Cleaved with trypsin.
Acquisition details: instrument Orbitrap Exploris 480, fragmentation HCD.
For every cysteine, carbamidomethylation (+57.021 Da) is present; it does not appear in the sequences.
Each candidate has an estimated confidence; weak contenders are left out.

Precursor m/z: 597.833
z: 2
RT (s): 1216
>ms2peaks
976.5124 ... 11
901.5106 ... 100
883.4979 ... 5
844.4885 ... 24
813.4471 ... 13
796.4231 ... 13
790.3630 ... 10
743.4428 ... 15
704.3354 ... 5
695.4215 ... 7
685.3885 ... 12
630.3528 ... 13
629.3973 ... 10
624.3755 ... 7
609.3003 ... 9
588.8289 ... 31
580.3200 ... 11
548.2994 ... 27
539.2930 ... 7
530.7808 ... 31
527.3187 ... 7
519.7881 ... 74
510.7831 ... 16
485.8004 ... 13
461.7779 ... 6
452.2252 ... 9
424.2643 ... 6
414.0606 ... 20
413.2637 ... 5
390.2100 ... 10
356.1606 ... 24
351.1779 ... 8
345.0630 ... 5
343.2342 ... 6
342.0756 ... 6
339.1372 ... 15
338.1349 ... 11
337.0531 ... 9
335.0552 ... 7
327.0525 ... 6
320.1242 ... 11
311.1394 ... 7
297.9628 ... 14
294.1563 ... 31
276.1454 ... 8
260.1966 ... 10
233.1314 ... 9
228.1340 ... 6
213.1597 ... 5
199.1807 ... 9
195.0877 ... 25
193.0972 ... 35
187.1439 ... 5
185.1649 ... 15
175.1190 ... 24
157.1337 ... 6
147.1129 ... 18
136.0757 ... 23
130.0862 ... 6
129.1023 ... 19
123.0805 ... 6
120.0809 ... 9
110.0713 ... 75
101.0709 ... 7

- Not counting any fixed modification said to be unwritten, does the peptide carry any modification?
  None.

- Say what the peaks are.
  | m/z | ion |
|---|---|
| 101.0709 | immonium Q |
| 110.0713 | immonium H |
| 129.1023 | a2 |
| 175.1190 | y1 |
| 195.0877 | int GH |
| 276.1454 | b3-H2O |
| 294.1563 | b3 |
| 351.1779 | b4 |
| 452.2252 | b5 |
| 519.7881 | y9++ |
| 539.2930 | y10-H2O++ |
| 548.2994 | y10++ |
| 588.8289 | p-H2O++ |
| 630.3528 | y5 |
| 743.4428 | y6 |
| 844.4885 | y7 |
| 883.4979 | y8-H2O |
| 901.5106 | y8 |

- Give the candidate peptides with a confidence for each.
  VGHGTIQEVVR - 99%